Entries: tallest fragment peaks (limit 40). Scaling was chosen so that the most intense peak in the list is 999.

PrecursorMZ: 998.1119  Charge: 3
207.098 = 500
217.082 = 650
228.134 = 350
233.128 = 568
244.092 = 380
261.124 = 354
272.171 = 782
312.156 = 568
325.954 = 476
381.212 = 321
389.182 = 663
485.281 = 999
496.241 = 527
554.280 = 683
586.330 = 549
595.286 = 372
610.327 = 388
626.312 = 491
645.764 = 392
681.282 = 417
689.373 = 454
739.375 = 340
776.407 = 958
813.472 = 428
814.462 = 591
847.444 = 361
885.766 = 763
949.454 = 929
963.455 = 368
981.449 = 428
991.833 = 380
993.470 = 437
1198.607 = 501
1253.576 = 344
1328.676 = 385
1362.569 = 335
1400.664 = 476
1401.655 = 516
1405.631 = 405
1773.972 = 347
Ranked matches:
* STQYM[+15.9949]KEYQDAFLFNELKGETMDTS, low, 60%
Observed mass: 2991.314 Da
Annotation:
  207.098 y2+
  645.764 b10++
  681.282 b11++
  963.455 y9-H2O+
  981.449 y9+

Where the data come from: Organism: Homo sapiens. Recorded for this sample: strain: HEK293; material: cell lysate; extract: GFP-Trap affinity pull-down. Cleaved with trypsin. Instrument = Q Exactive HF-X; fragmentation = HCD.